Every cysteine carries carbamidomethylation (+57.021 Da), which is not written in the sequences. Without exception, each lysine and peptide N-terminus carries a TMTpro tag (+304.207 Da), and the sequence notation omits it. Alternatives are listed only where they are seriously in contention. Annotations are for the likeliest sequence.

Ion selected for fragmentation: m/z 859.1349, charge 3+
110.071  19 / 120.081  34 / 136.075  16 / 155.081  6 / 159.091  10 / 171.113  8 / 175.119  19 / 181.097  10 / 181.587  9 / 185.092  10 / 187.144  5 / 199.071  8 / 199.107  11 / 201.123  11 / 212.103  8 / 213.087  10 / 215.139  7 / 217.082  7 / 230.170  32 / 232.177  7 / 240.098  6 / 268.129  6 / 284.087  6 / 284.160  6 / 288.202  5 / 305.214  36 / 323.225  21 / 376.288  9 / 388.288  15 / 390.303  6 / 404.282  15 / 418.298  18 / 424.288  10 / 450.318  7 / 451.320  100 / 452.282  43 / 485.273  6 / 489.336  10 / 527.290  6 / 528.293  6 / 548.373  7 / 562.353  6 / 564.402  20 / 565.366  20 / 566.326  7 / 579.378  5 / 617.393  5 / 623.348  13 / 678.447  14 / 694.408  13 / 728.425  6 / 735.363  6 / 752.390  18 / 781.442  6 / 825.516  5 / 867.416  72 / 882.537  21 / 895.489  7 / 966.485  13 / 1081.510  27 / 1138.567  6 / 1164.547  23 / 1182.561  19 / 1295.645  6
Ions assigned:
| m/z | ion |
|---|---|
| 451.320 | y1 |
| 564.402 | y2 |
| 678.447 | y3 |
| 825.516 | y4 |
| 882.537 | y5 |
| 452.282 | b1 |
| 566.326 | b2 |
| 623.348 | b3 |
| 752.390 | b4 |
| 867.416 | b5 |
| 966.485 | b6 |
| 1081.510 | b7 |
| 1182.561 | b8 |
| 1295.645 | b9 |
| 735.363 | b4-NH3 |
| 1164.547 | b8-H2O |
| 424.288 | a1 |
| 171.113 | int(LG) |
| 181.097 | int(PT-H2O) |
| 185.092 | int(SP) |
| 187.144 | int(TI-CO) |
| 199.071 | int(DT-H2O) |
| 199.107 | int(PT) |
| 201.123 | int(IS) |
| 215.139 | int(TI) |
| 217.082 | int(DT) |
| 120.081 | imm(F) |
| 305.214 | intact tag |
Best hit: FNGEDVDTISPTLGFNIK
P(correct): 0.99
Modifications: only the fixed ones
Elemental formula: C104[13C]14H185N23[15N]4O36
Monoisotopic mass: 2574.3827 Da
Matched intensity: 61%
Neutral mass: 2574.383 Da
Residues the ladder does not order: S10-L13

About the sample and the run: Source species: Mus musculus. Recorded for this sample: material: chondrocytes; extract: total protein (unenriched); fraction: 08. Digestion protease: trypsin. Recorded on Orbitrap Fusion Lumos.